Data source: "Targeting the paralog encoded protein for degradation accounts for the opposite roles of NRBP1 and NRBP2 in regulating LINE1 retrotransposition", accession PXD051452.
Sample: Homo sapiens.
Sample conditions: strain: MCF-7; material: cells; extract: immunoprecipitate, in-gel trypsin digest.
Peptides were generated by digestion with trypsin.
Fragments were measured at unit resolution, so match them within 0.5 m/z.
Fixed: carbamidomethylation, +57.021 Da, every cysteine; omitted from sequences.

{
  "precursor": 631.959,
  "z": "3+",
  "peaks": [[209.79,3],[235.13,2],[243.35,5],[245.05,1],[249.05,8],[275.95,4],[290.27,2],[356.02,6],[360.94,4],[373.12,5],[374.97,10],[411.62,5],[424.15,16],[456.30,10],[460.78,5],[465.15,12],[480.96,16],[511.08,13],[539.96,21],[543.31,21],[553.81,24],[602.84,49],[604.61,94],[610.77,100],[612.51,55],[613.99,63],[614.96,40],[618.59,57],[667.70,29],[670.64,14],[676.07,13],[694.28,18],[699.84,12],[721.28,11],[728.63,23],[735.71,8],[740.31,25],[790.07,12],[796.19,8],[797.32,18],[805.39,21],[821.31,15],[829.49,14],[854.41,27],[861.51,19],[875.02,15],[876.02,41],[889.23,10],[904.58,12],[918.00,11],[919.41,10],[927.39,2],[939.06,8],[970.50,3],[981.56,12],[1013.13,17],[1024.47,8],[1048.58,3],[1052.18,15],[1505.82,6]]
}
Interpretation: ATNKQM(+15.99)REEDQEEAAK
Assignment confidence: 99%
Modifications: oxidation on M6; Bonds covered: 8 of 15; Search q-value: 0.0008; From protein: Ribosome biogenesis regulatory protein homolog (RRS1, Q15050); Location: 287-302; Taxon: Homo sapiens; Precursor neutral mass: 1892.855 Da; Order not shown by the fragments: A1-T2, N3-K4, E9-D10, Q11-E12, E13-K16
Marked peaks:
ion	m/z
y4²⁺	209.79
b7²⁺	424.15
b5	543.31
y10²⁺	602.84
b10²⁺	610.77
y12²⁺	740.31
b7-NH3	829.49
y14²⁺	861.51
y8	919.41
y9	1048.58